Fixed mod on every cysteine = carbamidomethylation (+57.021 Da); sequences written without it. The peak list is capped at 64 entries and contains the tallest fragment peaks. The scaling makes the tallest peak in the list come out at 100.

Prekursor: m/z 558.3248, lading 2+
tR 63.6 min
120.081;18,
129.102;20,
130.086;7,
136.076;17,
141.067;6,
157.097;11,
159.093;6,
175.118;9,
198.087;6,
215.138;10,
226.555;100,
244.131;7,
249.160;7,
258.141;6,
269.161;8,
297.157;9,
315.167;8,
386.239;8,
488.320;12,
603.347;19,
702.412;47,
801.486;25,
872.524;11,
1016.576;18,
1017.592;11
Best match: VGSAVVDSLRL - 99%
Modifications: none
Monoisotopic mass: 1114.6346 Da
Matched intensity: 46%
Backbone bonds with an ion: 7 of 10
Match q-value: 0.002
Neutral mass: 1114.635 Da
Fragment annotation: a2+ at 129.102, b2+ at 157.097, b3+ at 244.131, b4-H2O+ at 297.157, b4+ at 315.167, y4+ at 488.320, y5+ at 603.347, y6+ at 702.412, y7+ at 801.486, y8+ at 872.524, y10+ at 1016.576

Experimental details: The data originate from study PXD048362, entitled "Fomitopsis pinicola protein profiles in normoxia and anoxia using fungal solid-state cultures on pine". Source organism: Fomitopsis pinicola. The digest was prepared with trypsin. Instrument for these spectra: Orbitrap Exploris 480.